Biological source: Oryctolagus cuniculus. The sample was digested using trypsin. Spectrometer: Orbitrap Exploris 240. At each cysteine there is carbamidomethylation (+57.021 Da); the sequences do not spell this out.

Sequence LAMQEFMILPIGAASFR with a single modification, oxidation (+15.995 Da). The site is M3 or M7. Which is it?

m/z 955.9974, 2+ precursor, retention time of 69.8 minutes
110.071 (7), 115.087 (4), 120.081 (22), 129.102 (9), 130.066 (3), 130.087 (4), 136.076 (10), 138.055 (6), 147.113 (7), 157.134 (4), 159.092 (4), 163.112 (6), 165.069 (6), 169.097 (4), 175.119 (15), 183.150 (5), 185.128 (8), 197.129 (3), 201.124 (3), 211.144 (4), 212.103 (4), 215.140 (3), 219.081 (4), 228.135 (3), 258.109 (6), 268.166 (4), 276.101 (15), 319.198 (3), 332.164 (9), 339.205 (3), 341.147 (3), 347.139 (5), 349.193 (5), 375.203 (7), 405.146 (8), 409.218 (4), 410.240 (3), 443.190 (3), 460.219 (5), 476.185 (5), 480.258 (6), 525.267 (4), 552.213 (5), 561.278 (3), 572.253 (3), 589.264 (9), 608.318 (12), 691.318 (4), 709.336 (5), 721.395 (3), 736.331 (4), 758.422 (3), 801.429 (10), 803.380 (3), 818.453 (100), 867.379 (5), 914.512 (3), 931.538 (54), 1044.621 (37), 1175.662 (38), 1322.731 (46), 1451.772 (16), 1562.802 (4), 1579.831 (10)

Modification at M3 explains y11 at 1175.662, y12 at 1322.731 and y13 at 1451.772; modification at M7 does not. The site turns out to be M3: LAM[+15.9949]QEFMILPIGAASFR.

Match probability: 99%
Fragment matches:
120.081	imm F
157.134	a2
175.119	y1
183.150	internal LP-CO
185.128	b2
211.144	internal LP
219.081	internal AM[+15.9949]
258.109	internal QE
268.166	b3-CH4SO
276.101	internal M[+15.9949]Q
332.164	b3
339.205	internal PIGA
347.139	internal AM[+15.9949]Q
405.146	internal M[+15.9949]QE
409.218	y3
410.240	internal PIGAA
460.219	b4
476.185	internal AM[+15.9949]QE
480.258	y4
525.267	b5-CH4SO
552.213	internal M[+15.9949]QEF
589.264	b5
608.318	y6
721.395	y7
736.331	b6
801.429	y8-NH3
803.380	b7-CH4SO
818.453	y8
867.379	b7
914.512	y9-NH3
931.538	y9
1044.621	y10
1175.662	y11
1322.731	y12
1451.772	y13
1562.802	y14-NH3
1579.831	y14